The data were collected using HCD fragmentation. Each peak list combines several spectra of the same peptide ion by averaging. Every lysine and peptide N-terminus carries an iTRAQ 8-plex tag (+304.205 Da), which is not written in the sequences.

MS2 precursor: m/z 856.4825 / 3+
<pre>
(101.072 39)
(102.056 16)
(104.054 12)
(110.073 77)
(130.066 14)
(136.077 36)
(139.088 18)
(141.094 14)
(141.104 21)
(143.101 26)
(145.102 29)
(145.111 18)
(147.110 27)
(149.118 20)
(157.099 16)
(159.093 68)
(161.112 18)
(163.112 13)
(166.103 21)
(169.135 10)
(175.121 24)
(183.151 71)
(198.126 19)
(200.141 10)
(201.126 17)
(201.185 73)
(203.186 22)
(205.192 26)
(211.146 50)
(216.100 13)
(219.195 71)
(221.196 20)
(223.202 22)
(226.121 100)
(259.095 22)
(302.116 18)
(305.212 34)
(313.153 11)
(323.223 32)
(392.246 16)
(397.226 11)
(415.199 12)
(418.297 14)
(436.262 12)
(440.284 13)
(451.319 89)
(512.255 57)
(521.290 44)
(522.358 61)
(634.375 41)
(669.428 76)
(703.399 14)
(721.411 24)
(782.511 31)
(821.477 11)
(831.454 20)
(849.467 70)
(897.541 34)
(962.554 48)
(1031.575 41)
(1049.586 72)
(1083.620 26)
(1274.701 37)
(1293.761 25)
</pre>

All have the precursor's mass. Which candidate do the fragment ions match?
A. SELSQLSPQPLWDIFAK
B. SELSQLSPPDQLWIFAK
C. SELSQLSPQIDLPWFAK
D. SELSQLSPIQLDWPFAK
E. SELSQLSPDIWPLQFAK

SELSQLSPQPLWDIFAK, candidate A.

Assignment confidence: 99%
Fragment matches:
226.12,PQ internal
451.32,y1
669.43,y3
1049.59,b7
183.15,PL-CO internal
849.47,b5
159.09,immonium W
522.36,y2
512.26,PLWD internal
211.15,PL internal
962.55,b6
521.29,b2
1031.58,b7-H2O
634.38,b3
101.07,immonium Q
1274.70,b9
305.21,whole tag
897.54,y5
782.51,y4
1083.62,y6
1293.76,y8
721.41,b4
831.45,b5-H2O
198.13,PQ-CO internal
302.12,WD internal
201.13,LS internal
102.06,immonium E
392.25,b1
703.40,b4-H2O
216.10,SQ internal
415.20,LWD internal
436.26,PQPL internal
821.48,a5
397.23,PLW internal
313.15,SPQ internal